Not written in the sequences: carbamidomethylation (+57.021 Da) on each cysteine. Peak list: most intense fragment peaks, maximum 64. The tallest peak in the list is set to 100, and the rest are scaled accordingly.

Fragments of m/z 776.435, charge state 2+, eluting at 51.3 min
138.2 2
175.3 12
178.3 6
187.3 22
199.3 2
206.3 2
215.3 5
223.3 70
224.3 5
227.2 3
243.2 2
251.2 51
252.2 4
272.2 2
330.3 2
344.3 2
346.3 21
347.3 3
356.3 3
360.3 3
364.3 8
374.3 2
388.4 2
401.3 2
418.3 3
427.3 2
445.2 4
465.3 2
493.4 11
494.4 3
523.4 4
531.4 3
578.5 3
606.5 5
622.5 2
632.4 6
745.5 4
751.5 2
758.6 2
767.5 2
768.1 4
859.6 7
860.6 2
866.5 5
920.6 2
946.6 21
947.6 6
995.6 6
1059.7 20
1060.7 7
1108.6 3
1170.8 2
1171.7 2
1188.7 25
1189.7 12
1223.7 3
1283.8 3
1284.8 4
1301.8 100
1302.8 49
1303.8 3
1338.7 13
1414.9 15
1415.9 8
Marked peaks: {"y1": 175.3, "a2": 223.3, "b2": 251.2, "y2-H2O": 272.2, "b3-H2O": 346.3, "b3": 364.3, "y3-NH3": 401.3, "y3": 418.3, "b4": 493.4, "b4 M+1": 494.4, "y4": 531.4, "a5": 578.5, "b5": 606.5, "y5": 632.4, "y6": 745.5, "y7": 859.6, "y7 M+1": 860.6, "b8": 920.6, "y8": 946.6, "y8 M+1": 947.6, "y9": 1059.7, "y9 M+1": 1060.7, "y10-H2O": 1170.8, "y10": 1188.7, "y10 M+1": 1189.7, "y11-H2O": 1283.8, "y11-NH3": 1284.8, "y11": 1301.8, "y11 M+1": 1302.8, "y12": 1414.9, "y12 M+1": 1415.9}
Possible identities:
* HILELSNLTIQDR, probability 0.90
Modified residues: none
Calculated mass: 1550.8417 Da
Bonds covered: 11 of 12
Taxon: Homo sapiens
Order not shown by the fragments: Q11-D12

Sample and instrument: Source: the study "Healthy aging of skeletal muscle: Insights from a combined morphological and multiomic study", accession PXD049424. The sample analysed here came from Homo sapiens. Cryosections lysed in SDS buffer with sonication, reduced (TCEP), alkylated (IAA), S-Trap trypsin digestion; nano-LC C18 120 min gradient, DIA acquisition on Orbitrap with iRT standards; MaxQuant library-based LFQ. Proteins were digested with trypsin. The mass spectrometer used was Orbitrap Fusion Lumos, with HCD as the fragmentation method. Fragment masses are of low resolution, good to about 0.5 m/z.